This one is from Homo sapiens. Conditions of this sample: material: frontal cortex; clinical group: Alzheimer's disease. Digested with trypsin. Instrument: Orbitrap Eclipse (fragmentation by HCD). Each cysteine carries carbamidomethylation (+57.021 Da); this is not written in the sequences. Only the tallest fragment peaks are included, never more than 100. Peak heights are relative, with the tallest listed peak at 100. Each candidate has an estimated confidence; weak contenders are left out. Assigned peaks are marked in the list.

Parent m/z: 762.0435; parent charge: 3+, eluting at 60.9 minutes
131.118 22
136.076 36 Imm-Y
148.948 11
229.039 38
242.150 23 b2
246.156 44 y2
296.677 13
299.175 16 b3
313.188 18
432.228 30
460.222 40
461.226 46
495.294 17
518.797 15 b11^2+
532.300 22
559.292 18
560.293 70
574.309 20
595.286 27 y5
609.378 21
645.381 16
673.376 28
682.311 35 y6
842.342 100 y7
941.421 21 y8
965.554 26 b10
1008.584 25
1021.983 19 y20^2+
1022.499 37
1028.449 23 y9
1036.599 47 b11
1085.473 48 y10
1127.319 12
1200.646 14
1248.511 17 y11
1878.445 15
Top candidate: LQGLRPVGSGAYGSVCSAYDAR, 99%
Modifications: only the fixed ones; Elemental formula: C97H154N30O32S; Error: +0.9 ppm; Share of listed intensity explained: 48%; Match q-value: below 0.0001; Protein: Mitogen-activated protein kinase 11 (MAPK11, Q15759); Residues: 24-45; Protein's organism: Homo sapiens